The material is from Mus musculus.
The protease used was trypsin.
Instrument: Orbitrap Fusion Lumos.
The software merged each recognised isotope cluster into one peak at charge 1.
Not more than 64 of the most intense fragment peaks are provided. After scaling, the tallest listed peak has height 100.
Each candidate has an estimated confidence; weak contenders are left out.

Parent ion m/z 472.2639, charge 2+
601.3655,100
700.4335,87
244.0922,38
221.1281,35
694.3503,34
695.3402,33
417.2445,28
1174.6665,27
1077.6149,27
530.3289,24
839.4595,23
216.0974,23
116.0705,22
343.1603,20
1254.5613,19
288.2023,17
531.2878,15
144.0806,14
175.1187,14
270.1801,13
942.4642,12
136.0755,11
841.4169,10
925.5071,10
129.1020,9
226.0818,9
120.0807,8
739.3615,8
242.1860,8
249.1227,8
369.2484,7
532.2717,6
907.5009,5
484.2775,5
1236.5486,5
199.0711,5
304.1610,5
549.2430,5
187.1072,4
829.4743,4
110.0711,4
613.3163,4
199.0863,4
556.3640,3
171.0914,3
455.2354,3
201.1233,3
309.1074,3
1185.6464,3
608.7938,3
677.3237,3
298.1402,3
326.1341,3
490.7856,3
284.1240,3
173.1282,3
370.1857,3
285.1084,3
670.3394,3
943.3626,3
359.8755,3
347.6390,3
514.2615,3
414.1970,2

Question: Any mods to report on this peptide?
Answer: None.

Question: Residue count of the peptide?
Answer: 8 residues.

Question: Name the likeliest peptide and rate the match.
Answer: NEVALLER, confident, 99%

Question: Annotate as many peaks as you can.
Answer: 175.1187 [y1] | 304.1610 [y2] | 417.2445 [y3] | 530.3289 [y4] | 601.3655 [y5] | 700.4335 [y6] | 829.4743 [y7] | 244.0922 [b2] | 343.1603 [b3] | 414.1970 [b4] | 226.0818 [b2-H2O] | 326.1341 [b3-NH3] | 216.0974 [a2]

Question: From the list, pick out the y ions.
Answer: y1, y2, y3, y4, y5, y6 and y7.

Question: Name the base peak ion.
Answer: The signal at m/z 601.3655 is annotated y5: the last 5 residues (ALLER), charge 1+.

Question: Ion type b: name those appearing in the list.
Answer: b2, b3 and b4.

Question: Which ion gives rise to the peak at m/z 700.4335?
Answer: You are looking at y6 at m/z 700.4335, which corresponds to the last 6 residues (VALLER), charge 1+.